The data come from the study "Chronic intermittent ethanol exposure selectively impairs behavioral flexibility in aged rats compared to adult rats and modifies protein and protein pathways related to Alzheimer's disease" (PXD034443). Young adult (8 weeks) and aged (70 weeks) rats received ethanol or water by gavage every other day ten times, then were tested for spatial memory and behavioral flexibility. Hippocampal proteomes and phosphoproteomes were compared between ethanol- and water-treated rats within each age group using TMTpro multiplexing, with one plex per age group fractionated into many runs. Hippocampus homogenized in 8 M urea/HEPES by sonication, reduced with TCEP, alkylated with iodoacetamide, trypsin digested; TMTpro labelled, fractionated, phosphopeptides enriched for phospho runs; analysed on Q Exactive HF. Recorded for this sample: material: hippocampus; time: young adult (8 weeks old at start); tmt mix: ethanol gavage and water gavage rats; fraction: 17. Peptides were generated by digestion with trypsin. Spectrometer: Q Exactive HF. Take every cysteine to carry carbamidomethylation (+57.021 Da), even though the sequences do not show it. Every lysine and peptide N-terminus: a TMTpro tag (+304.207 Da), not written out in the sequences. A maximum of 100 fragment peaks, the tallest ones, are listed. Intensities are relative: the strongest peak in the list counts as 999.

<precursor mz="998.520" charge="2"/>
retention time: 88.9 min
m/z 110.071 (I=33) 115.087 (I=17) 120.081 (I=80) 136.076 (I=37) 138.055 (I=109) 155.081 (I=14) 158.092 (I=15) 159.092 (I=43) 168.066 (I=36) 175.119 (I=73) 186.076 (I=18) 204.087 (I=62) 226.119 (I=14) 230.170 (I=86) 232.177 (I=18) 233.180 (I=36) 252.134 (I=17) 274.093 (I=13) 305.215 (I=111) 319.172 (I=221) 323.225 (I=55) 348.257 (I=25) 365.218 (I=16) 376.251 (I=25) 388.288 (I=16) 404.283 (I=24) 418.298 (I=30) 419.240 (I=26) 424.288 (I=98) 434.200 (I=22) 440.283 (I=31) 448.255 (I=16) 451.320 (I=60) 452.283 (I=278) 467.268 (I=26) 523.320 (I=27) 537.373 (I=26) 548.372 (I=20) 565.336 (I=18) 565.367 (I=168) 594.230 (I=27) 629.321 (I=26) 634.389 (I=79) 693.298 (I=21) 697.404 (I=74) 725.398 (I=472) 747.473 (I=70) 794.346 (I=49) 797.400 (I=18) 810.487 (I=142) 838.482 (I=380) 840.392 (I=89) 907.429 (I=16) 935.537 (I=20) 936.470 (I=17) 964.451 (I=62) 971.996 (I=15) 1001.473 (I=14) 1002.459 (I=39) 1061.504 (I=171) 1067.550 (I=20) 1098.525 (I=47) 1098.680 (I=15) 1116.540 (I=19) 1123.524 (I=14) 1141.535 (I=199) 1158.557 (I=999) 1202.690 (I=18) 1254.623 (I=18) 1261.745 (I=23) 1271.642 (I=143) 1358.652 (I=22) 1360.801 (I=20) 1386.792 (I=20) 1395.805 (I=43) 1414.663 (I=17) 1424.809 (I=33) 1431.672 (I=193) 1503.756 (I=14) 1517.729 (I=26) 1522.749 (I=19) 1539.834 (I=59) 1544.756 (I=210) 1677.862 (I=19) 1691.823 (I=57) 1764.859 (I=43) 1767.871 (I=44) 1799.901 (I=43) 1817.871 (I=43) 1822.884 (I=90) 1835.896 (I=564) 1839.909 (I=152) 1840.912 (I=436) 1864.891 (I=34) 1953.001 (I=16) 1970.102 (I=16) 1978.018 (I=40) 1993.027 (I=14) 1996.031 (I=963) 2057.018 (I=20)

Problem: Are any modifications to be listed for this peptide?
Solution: Modifications to report: none.

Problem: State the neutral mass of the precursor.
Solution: Mass (neutral) 1995.025 Da, computed as (m/z − 1.00728) × 2.

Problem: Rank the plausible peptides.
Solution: FLCLPPGITVCDSGR [firm]

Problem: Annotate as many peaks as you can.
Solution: 1158.56 (y11), 1996.03 (precursor), 725.40 (b3), 838.48 (b4), 452.28 (b1), 319.17 (y3), 1544.76 (y14), 1141.54 (y11-NH3), 1431.67 (y13), 1061.50 (y10), 565.37 (b2), 1271.64 (y12), 810.49 (a4), 305.22 (intact tag), 424.29 (a1), 120.08 (imm(F)), 697.40 (a3), 175.12 (y1), 964.45 (y9), 794.35 (y7), 594.23 (y5), 537.37 (a2), 434.20 (y4), 693.30 (y6), 935.54 (b5), 1677.86 (b12), 1254.62 (y12-NH3), 1202.69 (b8), 565.34 (int(PPGITV)), 252.13 (int(PPG)), 365.22 (int(LPPG)), 907.43 (y8), 158.09 (y1-NH3), 155.08 (int(PG))